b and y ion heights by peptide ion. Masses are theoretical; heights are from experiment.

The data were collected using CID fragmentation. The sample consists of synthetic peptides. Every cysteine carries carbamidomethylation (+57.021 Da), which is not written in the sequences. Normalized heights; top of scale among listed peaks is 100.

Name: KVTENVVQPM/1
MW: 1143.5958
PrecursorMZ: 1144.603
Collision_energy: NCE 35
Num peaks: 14
329.22 1 b3
375.17 1 y3
458.26 1 b4
474.24 1 y4
572.30 2 b5
573.31 1 y5
671.37 15 b6
687.35 1 y6
770.44 23 b7
816.39 1 y7
898.50 100 b8
917.44 1 y8
995.55 13 b9
1016.51 1 y9

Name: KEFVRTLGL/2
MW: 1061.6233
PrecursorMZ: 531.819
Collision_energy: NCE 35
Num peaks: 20
189.12 3 y2
258.14 7 b2
280.18 1 y5^2
302.21 1 y3
330.70 1 b5^2
381.22 1 b6^2
403.25 3 y7^2
403.26 3 y4
405.21 4 b3
437.76 27 b7^2
466.27 9 b8^2
504.28 4 b4
559.36 18 y5
658.42 22 y6
660.38 5 b5
761.43 2 b6
805.49 100 y7
874.51 4 b7
931.54 2 b8
934.54 100 y8

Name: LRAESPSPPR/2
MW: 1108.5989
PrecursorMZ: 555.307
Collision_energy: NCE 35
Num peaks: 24
175.12 7 y1
270.19 18 b2
272.17 4 y2
277.16 1 y5^2
279.16 1 b5^2
327.68 2 b6^2
341.23 8 b3
369.22 29 y3
371.20 2 b7^2
385.20 1 y7^2
419.72 5 b8^2
456.26 6 y4
468.25 2 b9^2
470.27 72 b4
498.76 10 y9^2
557.30 2 b5
640.34 100 y6
654.36 3 b6
741.39 77 b7
769.38 22 y7
838.44 2 b8
840.42 93 y8
935.49 12 b9
996.52 1 y9

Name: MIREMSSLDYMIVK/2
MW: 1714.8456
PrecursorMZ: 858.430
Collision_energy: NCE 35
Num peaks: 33
246.18 3 y2
359.27 5 y3
401.23 13 b3
418.19 2 b7^2
441.24 4 y7^2
474.74 3 b8^2
490.31 16 y4
528.28 1 y9^2
530.28 5 b4
532.25 7 b9^2
613.78 26 b10^2
653.37 58 y5
658.32 7 y11^2
661.32 8 b5
679.30 16 b11^2
735.84 6 b12^2
736.37 4 y12^2
748.35 5 b6
768.40 9 y6
785.38 9 b13^2
792.91 6 y13^2
881.48 2 y7
948.46 6 b8
968.51 3 y8
1055.54 7 y9
1063.49 100 b9
1186.58 4 y10
1226.55 34 b10
1315.63 8 y11
1357.59 45 b11
1470.68 45 b12
1471.73 27 y12
1569.75 26 b13

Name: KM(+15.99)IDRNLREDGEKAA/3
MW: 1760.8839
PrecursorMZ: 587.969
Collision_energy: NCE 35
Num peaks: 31
195.11 1 b3^2
238.13 1 y5^2
276.14 1 b2
289.19 3 y3
360.16 1 y7^2
387.70 1 b6^2
389.22 1 b3
418.23 1 y4
438.21 1 y8^2
444.24 1 b7^2
475.25 10 y5
494.76 1 y9^2
504.25 12 b4
522.29 4 b8^2
590.28 1 y6
629.83 21 y11^2
644.33 43 b10^2
660.35 1 b5
672.84 4 b11^2
687.34 1 y12^2
719.32 1 y7
737.36 51 b12^2
743.88 7 y13^2
774.39 1 b6
801.41 100 b13^2
817.40 14 y14^2
836.93 2 b14^2
875.42 1 y8
887.48 1 b7
988.51 1 y9
1102.55 1 y10

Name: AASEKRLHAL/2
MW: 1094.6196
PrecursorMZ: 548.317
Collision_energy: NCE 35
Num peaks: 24
203.14 2 y2
230.11 2 b3
244.13 1 b5^2
305.20 1 y5^2
322.18 2 b6^2
340.20 7 y3
359.16 3 b4
369.24 9 y6^2
378.72 1 b7^2
433.76 14 y7^2
447.25 100 b8^2
453.28 5 y4
477.28 47 y8^2
482.77 100 b9^2
487.25 1 b5
512.80 13 y9^2
609.38 11 y5
643.35 8 b6
737.48 17 y6
756.44 9 b7
866.52 5 y7
893.50 4 b8
953.55 6 y8
1024.59 1 y9

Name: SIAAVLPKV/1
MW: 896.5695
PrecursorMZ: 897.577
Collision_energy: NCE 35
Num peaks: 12
272.16 5 b3
343.20 100 b4
343.23 100 y3
442.27 45 b5
456.32 56 y4
555.35 39 b6
555.39 39 y5
626.42 12 y6
652.40 4 b7
697.46 15 y7
780.50 10 b8
810.54 1 y8

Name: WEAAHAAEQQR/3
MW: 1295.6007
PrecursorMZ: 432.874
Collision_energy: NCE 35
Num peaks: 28
152.09 1 y2^2
175.12 3 y1
216.12 4 y3^2
280.64 3 y4^2
298.13 5 b5^2
303.18 4 y2
316.13 24 b2
316.16 24 y5^2
333.65 4 b6^2
351.68 17 y6^2
369.17 4 b7^2
387.17 4 b3
420.21 14 y7^2
431.24 2 y3
433.69 1 b8^2
455.73 11 y8^2
458.20 1 b4
491.25 100 y9^2
497.72 1 b9^2
555.77 99 y10^2
560.28 16 y4
595.26 4 b5
631.32 19 y5
666.30 1 b6
702.35 11 y6
737.34 1 b7
839.41 1 y7
866.38 1 b8

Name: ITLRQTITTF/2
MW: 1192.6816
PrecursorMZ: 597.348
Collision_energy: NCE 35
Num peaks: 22
215.14 2 b2
267.13 24 y2
328.22 1 b3
357.22 1 b6^2
368.18 30 y3
413.76 1 b7^2
464.28 5 b8^2
481.27 8 y4
484.32 13 b4
490.28 2 y8^2
514.81 34 b9^2
540.81 3 y9^2
582.31 7 y5
612.38 6 b5
710.37 2 y6
713.43 12 b6
826.51 100 b7
866.47 4 y7
927.56 44 b8
979.56 6 y8
1028.61 8 b9
1080.60 1 y9

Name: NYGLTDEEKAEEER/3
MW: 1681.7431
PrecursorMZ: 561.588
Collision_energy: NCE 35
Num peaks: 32
175.12 1 y1
217.11 1 y3^2
278.11 9 b2
281.63 1 y4^2
304.16 2 y2
317.15 1 y5^2
335.14 3 b3
381.19 1 y6^2
433.20 1 y3
445.71 1 y7^2
448.22 2 b4
510.24 1 y8^2
525.74 1 b9^2
549.27 1 b5
561.26 1 b10^2
562.25 1 y4
567.75 1 y9^2
618.27 10 y10^2
633.28 2 y5
664.29 1 b6
674.82 3 y11^2
690.30 1 b12^2
703.33 100 y12^2
754.82 1 b13^2
761.38 1 y6
784.86 3 y13^2
793.34 1 b7
890.42 1 y7
922.38 1 b8
1019.46 1 y8
1050.47 1 b9
1121.51 1 b10

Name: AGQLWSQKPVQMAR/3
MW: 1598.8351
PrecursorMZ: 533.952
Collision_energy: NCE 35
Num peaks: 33
175.12 4 y1
189.10 4 y3^2
246.16 2 y2
253.13 1 y4^2
257.12 18 b3
351.19 12 y6^2
370.21 20 b4
377.20 6 y3
415.24 15 y7^2
450.24 9 b8^2
479.27 13 y8^2
498.77 10 b9^2
505.26 28 y4
522.78 100 y9^2
548.30 7 b10^2
556.29 30 b5
604.32 12 y5
612.33 11 b11^2
615.82 73 y10^2
643.32 16 b6
672.37 69 y11^2
677.85 12 b12^2
701.38 28 y6
713.37 6 b13^2
736.40 16 y12^2
771.38 6 b7
829.47 2 y7
899.47 5 b8
957.53 1 y8
996.53 1 b9
1044.56 1 y9
1095.59 1 b10
1343.73 1 y11

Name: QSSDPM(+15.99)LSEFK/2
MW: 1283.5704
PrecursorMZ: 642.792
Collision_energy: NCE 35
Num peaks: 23
216.10 4 b2
294.18 12 y2
303.13 5 b3
312.17 2 y5^2
418.16 4 b4
423.22 9 y3
434.22 35 y7^2
491.73 5 y8^2
510.26 30 y4
515.21 4 b5
535.25 100 y9^2
578.76 3 y10^2
623.34 9 y5
662.24 1 b6
770.38 2 y6
775.33 2 b7
862.36 1 b8
867.43 46 y7
982.46 4 y8
991.40 2 b9
1069.49 10 y9
1138.47 5 b10
1156.52 3 y10

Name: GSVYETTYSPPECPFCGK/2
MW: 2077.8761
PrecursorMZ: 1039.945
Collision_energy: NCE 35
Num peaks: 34
364.16 1 y3
407.19 1 b4
511.23 1 y4
536.24 1 b5
546.24 1 y9^2
608.29 10 y5
637.28 1 b6
671.28 1 y11^2
738.33 2 b7
768.32 6 y6
772.33 1 y13^2
836.85 2 y14^2
897.36 1 y7
901.39 8 b8
918.38 1 y15^2
988.43 17 b9
994.41 6 y8
1011.43 1 y17^2
1085.48 1 b10
1091.46 100 y9
1178.50 56 y10
1182.53 1 b11
1311.57 4 b12
1341.56 10 y11
1442.61 6 y12
1471.60 6 b13
1543.66 4 y13
1568.66 1 b14
1672.70 1 y14
1715.73 1 b15
1835.76 1 y15
1875.76 2 b16
1932.78 1 b17
1934.83 1 y16

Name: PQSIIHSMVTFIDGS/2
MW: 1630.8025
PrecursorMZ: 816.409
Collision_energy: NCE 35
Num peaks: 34
226.12 1 b2
278.10 1 y3
313.15 1 b3
382.21 1 b7^2
391.18 6 y4
426.23 3 b4
447.73 1 b8^2
497.26 7 b9^2
538.25 19 y5
539.32 10 b5
547.79 11 b10^2
603.79 5 y11^2
621.32 41 b11^2
639.30 16 y6
660.34 3 y12^2
676.38 12 b6
677.86 21 b12^2
703.85 1 y13^2
735.38 100 b13^2
738.37 7 y7
763.41 23 b7
763.89 23 b14^2
869.41 2 y8
894.45 11 b8
956.44 5 y9
993.52 53 b9
1093.50 9 y10
1094.57 26 b10
1206.58 3 y11
1241.63 24 b11
1319.67 1 y12
1354.72 6 b12
1406.70 4 y13
1469.75 1 b13